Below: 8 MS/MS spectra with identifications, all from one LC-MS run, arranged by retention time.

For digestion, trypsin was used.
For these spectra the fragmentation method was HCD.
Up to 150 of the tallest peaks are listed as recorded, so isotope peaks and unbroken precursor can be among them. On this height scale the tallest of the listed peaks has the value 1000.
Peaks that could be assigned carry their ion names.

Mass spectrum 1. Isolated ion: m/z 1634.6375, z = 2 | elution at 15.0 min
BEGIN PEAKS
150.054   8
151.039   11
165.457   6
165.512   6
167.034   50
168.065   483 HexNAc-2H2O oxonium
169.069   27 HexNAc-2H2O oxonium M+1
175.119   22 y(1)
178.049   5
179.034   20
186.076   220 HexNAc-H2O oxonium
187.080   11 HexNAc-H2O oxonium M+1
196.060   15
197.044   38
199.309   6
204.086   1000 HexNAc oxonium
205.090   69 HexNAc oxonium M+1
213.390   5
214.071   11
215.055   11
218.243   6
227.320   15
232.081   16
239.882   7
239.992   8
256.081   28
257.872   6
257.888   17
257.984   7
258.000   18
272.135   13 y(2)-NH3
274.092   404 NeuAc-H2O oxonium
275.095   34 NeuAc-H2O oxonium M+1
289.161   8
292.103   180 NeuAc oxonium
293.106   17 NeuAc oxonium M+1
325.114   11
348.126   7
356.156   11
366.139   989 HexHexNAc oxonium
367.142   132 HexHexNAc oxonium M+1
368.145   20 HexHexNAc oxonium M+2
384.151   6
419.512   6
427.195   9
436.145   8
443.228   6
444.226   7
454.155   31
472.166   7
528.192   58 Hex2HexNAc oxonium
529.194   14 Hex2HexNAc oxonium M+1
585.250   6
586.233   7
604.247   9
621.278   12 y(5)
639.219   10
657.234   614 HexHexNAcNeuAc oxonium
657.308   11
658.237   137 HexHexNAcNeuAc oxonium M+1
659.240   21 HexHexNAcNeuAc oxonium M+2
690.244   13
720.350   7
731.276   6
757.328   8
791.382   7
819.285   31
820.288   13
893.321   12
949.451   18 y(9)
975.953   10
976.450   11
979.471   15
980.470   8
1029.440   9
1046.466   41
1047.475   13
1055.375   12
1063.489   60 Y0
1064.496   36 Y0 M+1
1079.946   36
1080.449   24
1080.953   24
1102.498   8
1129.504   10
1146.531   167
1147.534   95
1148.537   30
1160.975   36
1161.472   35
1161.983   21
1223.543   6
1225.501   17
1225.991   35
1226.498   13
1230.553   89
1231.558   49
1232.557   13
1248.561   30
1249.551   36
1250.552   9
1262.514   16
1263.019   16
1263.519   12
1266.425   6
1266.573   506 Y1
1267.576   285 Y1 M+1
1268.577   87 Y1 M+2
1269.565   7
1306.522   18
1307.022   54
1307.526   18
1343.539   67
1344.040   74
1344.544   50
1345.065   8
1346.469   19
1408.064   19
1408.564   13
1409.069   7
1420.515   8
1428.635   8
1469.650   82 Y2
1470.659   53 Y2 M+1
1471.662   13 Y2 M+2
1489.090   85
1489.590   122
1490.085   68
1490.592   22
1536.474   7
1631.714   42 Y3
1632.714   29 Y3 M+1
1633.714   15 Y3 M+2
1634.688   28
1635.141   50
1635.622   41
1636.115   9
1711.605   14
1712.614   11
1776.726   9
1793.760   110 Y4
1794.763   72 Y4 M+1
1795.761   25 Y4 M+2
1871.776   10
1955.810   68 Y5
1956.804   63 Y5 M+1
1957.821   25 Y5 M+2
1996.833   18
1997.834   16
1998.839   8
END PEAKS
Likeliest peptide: N[Glycan:HexNAc4Hex5NeuAc2]GTAVC[Carbamidomethyl]ATNR
Confidence in the match: probable, 90%
Modified residues: an N-glycan of composition HexNAc4Hex5NeuAc2 on N1 and carbamidomethylation on C6
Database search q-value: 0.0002
Measured neutral mass: 3267.260 Da

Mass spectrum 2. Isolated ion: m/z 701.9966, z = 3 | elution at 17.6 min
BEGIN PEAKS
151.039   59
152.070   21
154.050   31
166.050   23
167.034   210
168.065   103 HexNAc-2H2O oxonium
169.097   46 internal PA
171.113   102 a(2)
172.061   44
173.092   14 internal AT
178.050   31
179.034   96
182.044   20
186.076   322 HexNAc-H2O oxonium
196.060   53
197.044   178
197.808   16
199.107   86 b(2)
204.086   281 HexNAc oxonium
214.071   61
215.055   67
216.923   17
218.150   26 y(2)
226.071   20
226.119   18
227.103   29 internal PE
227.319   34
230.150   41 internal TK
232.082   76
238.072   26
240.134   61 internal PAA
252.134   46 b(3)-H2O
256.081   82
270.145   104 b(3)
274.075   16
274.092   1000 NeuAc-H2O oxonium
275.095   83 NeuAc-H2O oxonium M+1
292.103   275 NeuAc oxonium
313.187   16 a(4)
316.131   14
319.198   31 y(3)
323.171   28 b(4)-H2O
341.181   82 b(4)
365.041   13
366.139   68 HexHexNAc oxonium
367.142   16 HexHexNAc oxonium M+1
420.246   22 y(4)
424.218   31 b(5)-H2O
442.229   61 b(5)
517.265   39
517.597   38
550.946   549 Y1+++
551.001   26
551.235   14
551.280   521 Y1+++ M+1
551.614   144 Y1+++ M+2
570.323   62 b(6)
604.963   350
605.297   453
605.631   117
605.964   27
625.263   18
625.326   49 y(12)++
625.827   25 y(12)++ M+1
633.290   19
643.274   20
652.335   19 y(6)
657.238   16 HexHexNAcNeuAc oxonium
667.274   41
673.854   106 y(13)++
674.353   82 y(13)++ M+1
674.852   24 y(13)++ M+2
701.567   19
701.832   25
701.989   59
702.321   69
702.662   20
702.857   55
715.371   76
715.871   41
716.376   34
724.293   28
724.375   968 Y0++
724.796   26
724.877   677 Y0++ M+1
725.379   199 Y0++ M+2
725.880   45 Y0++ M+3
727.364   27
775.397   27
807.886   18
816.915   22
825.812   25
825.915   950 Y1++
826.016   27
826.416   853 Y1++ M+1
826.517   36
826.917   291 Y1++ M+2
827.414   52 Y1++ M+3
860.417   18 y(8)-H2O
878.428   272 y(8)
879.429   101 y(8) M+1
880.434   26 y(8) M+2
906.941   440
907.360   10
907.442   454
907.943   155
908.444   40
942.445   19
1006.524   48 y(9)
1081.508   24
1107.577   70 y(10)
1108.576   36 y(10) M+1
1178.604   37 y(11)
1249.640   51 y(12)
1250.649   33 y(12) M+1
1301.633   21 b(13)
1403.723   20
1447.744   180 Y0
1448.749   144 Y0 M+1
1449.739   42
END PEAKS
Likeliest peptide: TPAATKPEMTTTAK with O-linked sugar of composition HexNAc1Hex1NeuAc1 (+656.228 Da); the site is not settled
Confidence in the match: probable, 90%
Measured neutral mass: 2102.968 Da

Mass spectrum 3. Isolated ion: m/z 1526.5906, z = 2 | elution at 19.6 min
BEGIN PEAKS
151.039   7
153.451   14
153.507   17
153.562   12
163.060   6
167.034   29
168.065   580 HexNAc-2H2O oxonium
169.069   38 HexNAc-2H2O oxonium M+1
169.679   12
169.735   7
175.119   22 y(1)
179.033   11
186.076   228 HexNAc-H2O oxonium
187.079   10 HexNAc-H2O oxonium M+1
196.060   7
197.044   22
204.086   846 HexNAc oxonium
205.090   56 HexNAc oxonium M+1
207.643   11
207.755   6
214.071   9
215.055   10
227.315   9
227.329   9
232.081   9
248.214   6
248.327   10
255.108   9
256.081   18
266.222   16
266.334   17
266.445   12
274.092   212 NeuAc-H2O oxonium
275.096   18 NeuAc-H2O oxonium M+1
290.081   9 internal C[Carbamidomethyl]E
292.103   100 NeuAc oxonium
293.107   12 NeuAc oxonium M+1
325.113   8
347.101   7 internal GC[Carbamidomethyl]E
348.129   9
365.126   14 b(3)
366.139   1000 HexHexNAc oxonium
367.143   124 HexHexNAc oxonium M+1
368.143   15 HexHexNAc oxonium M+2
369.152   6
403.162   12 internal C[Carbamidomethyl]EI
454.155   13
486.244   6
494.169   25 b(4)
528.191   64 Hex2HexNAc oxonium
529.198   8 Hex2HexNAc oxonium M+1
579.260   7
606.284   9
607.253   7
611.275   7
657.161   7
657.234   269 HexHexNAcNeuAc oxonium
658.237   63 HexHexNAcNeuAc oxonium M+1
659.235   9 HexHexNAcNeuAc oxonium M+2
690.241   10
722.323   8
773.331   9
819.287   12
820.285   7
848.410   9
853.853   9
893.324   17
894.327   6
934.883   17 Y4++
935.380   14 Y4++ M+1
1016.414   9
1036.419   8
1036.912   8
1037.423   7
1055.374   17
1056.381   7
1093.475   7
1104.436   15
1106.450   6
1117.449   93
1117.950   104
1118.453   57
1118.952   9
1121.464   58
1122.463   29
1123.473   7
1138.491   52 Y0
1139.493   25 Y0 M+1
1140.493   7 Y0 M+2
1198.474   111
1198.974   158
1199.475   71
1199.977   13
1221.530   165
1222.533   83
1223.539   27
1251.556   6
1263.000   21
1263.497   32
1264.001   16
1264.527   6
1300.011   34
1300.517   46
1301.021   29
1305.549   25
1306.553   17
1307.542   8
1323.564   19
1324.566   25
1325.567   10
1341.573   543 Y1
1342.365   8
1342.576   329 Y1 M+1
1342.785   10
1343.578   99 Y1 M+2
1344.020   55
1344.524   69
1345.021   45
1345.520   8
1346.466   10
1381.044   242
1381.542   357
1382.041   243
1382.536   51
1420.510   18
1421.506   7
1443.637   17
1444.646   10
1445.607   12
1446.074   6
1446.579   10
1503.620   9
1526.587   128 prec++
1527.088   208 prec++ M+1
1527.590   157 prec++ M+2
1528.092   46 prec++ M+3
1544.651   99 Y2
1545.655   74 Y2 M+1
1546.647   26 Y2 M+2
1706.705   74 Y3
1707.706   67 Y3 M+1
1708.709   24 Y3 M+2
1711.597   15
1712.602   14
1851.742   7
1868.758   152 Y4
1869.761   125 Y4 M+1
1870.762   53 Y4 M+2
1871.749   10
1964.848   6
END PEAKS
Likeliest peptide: FGC[Carbamidomethyl]EIENN[Glycan:HexNAc4Hex5NeuAc1]R
Confidence in the match: probable, 90%
Modified residues: carbamidomethylation on C3 and an N-glycan of composition HexNAc4Hex5NeuAc1 on N8
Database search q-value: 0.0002
Measured neutral mass: 3051.167 Da

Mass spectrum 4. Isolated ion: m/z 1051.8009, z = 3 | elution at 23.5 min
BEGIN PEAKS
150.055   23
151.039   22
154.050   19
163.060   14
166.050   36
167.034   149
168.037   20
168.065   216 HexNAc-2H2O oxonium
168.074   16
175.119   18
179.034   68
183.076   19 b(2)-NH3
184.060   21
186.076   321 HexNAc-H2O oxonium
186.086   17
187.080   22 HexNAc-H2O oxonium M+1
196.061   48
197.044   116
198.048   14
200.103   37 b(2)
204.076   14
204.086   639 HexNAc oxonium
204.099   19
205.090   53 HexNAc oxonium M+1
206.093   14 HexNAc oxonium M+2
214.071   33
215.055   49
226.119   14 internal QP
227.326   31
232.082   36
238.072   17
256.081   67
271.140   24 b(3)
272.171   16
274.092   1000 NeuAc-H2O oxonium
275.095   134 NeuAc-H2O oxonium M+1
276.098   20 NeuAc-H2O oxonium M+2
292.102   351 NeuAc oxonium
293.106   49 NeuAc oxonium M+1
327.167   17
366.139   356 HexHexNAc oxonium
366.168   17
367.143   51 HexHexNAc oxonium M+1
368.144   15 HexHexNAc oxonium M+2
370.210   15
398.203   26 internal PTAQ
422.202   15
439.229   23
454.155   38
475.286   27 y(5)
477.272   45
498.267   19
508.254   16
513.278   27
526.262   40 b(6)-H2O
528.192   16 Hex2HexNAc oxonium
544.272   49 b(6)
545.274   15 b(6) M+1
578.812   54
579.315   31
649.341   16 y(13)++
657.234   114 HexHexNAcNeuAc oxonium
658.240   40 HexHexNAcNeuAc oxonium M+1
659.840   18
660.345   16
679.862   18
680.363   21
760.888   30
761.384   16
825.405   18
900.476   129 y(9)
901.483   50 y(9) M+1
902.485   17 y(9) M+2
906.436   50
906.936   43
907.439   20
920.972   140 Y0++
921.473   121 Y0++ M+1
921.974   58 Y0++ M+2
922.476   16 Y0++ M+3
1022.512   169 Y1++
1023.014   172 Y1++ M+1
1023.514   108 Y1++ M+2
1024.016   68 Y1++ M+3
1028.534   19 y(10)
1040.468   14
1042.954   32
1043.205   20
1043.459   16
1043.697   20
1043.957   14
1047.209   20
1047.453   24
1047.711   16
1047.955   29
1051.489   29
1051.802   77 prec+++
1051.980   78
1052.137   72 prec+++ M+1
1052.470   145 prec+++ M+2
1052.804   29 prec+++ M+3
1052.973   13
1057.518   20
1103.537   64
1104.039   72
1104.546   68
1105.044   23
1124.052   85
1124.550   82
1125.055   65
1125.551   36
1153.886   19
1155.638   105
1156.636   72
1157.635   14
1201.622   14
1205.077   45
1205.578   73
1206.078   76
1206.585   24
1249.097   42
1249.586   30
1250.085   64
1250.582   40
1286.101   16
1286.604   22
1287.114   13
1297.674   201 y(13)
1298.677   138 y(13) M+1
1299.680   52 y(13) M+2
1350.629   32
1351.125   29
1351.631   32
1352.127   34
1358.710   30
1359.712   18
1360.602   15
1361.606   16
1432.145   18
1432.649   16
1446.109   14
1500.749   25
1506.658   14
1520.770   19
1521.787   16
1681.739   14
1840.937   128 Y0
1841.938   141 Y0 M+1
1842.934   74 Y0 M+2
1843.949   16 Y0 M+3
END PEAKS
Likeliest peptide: AQASSVPTAQPQAEGSLAK with O-linked sugar of composition HexNAc2Hex2NeuAc2 (+1312.455 Da); the site is not settled
Confidence in the match: probable, 90%
Measured neutral mass: 3152.381 Da

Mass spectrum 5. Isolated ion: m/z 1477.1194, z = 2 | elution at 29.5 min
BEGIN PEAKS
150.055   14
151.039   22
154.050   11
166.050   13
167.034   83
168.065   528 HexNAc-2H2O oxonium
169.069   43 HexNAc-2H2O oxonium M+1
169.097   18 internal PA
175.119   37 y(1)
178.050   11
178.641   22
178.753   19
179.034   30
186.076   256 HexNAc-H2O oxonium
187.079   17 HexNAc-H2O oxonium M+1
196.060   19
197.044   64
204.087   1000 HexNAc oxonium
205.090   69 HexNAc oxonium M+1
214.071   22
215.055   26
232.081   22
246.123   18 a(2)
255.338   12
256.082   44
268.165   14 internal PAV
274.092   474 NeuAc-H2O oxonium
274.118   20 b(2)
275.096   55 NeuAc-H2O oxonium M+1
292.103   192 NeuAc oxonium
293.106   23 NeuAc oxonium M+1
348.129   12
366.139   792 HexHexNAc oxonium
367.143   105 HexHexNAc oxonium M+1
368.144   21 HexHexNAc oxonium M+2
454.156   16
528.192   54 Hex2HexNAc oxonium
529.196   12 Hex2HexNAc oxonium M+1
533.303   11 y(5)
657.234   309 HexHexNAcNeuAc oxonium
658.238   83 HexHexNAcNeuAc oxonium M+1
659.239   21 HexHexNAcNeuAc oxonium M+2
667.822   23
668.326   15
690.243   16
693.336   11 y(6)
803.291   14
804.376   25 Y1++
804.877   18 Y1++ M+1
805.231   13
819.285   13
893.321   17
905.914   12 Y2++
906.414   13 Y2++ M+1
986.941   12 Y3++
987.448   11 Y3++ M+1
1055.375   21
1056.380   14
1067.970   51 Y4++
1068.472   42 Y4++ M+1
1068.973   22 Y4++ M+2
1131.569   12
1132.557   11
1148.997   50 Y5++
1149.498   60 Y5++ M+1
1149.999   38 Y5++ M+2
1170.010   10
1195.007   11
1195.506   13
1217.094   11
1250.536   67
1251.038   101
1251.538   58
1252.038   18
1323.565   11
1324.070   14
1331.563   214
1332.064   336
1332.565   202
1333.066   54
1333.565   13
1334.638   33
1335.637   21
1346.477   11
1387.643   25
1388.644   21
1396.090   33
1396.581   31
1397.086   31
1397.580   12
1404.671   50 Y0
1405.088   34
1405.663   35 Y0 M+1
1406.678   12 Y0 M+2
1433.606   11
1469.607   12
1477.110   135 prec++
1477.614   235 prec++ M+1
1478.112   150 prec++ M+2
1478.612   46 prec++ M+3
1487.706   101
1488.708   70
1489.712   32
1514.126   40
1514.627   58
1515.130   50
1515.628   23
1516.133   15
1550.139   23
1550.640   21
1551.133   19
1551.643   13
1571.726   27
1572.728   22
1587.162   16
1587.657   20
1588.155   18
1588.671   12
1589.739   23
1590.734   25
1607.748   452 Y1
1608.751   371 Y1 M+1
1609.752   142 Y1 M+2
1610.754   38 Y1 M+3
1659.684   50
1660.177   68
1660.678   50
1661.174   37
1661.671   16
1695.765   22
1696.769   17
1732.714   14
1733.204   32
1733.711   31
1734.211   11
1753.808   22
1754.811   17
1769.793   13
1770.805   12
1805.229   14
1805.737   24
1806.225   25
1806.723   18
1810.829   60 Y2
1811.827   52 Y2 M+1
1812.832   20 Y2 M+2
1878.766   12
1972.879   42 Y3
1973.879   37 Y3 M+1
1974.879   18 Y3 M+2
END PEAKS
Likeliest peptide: SWPAVGNC[Carbamidomethyl]SSALR, glycosylated (about 1549 Da of glycan, composition uncertain)
Confidence in the match: probable, 90%
Measured neutral mass: 2952.224 Da

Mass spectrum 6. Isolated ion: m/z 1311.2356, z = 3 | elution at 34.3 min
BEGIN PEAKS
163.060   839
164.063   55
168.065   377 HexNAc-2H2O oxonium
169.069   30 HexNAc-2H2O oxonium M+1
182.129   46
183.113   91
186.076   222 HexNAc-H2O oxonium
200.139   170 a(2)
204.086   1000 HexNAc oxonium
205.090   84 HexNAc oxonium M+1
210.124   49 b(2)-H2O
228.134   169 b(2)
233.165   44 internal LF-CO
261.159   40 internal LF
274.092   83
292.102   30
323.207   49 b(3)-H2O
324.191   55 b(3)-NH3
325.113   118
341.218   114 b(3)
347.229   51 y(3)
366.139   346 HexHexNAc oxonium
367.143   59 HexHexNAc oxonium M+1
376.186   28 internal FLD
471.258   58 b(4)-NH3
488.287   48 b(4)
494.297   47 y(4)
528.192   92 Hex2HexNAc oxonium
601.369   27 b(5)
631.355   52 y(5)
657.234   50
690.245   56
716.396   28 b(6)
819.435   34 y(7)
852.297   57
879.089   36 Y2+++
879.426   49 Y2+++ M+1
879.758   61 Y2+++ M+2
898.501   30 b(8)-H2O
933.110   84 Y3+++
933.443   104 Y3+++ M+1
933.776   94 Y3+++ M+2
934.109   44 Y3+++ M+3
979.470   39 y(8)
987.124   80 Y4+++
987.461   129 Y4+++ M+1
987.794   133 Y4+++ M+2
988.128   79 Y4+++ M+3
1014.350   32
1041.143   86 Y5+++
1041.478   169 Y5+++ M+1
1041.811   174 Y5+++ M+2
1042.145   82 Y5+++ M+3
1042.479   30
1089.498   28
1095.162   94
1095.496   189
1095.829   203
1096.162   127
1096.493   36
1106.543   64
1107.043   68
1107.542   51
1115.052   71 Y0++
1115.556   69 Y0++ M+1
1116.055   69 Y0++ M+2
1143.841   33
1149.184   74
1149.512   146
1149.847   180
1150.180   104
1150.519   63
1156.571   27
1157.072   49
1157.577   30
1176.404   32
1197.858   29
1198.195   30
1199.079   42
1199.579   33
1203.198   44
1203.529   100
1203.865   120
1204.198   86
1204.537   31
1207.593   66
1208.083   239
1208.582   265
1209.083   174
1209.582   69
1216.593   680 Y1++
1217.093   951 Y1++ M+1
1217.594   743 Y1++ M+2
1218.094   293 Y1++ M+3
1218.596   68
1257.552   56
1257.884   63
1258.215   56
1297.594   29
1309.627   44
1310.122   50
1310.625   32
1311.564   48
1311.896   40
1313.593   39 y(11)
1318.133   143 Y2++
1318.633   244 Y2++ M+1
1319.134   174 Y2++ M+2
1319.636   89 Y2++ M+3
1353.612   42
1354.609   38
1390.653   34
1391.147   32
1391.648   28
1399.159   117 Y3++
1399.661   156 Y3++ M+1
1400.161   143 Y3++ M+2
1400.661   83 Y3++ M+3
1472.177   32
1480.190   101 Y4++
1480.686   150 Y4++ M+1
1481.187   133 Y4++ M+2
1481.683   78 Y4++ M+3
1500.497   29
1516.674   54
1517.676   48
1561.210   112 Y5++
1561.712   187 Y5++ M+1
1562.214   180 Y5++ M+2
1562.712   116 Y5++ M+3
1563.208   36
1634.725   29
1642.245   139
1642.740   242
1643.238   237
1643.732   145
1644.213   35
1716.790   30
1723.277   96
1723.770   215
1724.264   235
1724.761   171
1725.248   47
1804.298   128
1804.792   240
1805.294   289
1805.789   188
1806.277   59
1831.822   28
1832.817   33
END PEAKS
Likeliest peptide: QVLFLDTVYGNC[Carbamidomethyl]STHFTVK with an N-glycan of about 1703 Da, composition not settled
Confidence in the match: probable, 90%
Measured neutral mass: 3930.685 Da

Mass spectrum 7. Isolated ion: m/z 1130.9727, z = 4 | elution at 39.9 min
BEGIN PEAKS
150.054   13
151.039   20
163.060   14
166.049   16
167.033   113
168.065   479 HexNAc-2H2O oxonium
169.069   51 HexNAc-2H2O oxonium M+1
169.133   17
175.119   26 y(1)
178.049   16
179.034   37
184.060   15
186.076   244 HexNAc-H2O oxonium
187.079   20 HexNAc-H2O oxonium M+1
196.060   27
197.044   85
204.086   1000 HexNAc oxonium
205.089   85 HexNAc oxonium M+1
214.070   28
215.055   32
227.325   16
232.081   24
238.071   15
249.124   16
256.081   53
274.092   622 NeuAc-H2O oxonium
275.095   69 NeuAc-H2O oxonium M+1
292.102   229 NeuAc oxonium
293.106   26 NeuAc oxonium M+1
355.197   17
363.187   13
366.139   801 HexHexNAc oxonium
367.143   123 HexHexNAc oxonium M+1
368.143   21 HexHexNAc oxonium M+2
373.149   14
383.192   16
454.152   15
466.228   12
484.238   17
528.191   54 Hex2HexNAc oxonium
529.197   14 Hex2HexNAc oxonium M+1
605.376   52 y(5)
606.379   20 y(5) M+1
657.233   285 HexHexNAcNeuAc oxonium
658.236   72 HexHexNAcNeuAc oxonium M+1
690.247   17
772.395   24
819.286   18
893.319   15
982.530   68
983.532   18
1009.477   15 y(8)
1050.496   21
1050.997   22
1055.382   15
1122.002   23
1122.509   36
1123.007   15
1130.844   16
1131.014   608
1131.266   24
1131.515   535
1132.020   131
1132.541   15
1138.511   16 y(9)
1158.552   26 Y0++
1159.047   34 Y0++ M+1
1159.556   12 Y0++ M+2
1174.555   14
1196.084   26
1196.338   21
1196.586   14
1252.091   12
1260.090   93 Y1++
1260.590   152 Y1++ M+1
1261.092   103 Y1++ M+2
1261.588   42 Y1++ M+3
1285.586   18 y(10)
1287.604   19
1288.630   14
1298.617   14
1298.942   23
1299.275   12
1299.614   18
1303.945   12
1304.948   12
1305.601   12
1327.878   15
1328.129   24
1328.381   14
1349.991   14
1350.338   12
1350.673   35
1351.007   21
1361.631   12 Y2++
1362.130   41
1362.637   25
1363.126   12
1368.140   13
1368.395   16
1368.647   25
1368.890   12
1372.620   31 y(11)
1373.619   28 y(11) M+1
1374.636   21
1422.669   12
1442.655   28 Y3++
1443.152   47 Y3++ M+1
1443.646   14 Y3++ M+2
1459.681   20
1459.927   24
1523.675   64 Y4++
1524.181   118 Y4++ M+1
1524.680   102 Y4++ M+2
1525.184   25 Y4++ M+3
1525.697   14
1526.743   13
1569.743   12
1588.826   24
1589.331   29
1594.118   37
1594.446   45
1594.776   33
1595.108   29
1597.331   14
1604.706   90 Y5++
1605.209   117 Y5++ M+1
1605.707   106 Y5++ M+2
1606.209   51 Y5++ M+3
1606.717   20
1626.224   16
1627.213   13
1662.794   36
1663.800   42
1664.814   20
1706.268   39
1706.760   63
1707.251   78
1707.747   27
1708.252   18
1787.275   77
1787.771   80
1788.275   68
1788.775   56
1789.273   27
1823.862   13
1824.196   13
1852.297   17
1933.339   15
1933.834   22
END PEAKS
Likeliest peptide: LGSYPVGGN[Glycan:HexNAc4Hex5NeuAc2]VSFEC[Carbamidomethyl]EDGFILR
Confidence in the match: probable, 90%
Modified residues: an N-glycan of composition HexNAc4Hex5NeuAc2 on N9 and carbamidomethylation on C14
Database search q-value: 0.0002
Measured neutral mass: 4519.862 Da

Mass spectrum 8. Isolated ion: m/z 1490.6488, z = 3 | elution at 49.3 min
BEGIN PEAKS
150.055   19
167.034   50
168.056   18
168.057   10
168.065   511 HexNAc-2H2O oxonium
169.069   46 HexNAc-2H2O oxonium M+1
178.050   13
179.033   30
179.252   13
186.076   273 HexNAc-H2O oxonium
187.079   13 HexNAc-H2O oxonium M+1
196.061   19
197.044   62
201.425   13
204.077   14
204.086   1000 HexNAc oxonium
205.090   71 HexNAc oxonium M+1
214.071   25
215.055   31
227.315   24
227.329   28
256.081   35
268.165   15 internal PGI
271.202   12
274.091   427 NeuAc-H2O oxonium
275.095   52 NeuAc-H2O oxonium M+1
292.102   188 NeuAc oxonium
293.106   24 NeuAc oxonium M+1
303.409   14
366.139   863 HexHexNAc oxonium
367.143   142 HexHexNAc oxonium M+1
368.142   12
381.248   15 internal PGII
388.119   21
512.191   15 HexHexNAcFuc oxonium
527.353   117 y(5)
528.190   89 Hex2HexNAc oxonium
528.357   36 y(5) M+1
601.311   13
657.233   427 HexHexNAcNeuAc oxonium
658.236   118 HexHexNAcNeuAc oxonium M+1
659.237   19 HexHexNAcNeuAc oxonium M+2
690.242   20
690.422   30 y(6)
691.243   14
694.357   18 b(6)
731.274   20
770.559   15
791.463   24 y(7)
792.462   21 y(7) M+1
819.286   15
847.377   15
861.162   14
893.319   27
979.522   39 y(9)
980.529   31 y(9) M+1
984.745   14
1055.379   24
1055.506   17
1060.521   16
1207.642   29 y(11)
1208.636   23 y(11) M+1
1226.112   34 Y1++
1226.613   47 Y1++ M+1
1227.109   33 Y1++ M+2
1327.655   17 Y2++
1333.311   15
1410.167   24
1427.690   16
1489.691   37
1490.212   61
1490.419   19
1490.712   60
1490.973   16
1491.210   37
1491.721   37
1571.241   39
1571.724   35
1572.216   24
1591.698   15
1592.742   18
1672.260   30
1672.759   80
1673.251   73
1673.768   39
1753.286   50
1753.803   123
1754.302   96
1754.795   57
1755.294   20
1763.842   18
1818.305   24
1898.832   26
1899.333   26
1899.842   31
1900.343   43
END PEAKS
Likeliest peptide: AFITN[Glycan:HexNAc4Hex6Fuc1NeuAc1]FSM[Oxidation]IIDGMTYPGIIK
Confidence in the match: probable, 90%
Modified residues: an N-glycan of composition HexNAc4Hex6Fuc1NeuAc1 on N5 and oxidation on M8
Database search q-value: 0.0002
Measured neutral mass: 4468.925 Da